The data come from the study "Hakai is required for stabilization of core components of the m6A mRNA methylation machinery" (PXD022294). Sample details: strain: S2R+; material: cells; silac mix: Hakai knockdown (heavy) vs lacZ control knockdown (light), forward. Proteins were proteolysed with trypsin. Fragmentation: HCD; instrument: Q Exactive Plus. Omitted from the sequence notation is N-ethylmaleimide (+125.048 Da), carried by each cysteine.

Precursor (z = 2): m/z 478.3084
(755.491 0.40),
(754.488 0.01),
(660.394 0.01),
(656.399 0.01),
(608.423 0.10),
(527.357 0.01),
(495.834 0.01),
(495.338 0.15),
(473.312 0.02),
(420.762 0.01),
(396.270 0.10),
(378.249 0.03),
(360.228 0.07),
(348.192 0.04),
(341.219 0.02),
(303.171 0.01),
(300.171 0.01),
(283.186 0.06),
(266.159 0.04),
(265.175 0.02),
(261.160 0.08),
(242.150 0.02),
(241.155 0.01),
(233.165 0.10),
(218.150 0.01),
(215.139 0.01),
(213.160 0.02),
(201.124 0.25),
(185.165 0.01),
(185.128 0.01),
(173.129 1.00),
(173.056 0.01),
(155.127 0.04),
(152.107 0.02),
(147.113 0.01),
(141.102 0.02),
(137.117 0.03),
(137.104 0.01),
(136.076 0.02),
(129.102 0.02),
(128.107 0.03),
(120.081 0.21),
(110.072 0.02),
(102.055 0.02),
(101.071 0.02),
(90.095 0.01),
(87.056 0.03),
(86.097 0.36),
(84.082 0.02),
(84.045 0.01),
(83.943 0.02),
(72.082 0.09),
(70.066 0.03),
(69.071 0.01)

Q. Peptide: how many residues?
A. 8 amino acid residues.

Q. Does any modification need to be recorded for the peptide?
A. Yes, it bears a heavy SILAC label on K8.

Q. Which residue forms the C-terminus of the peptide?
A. Lysine, symbol K.

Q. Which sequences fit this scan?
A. SIFIVLQK[Label:13C(6)15N(2)]
Conf.: very strong, 99%

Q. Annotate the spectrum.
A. 72.082: imm. V | 84.045: imm. Q-NH3 | 86.097: imm. L/I | 101.071: imm. Q | 120.081: imm. F | 137.117: y1-H2O | 155.127: y1 | 173.129: a2 | 185.165: int(IV-CO) | 201.124: b2 | 213.160: int(IV) | 233.165: int(IF-CO) | 242.150: int(LQ) | 261.160: int(IF) | 265.175: y2-H2O | 266.159: y2-NH3 | 283.186: y2 | 341.219: int(VLQ) | 348.192: b3 | 360.228: int(FIV) | 378.249: y6++ | 396.270: y3 | 473.312: int(IFIV) | 495.338: y4 | 608.423: y5 | 755.491: y6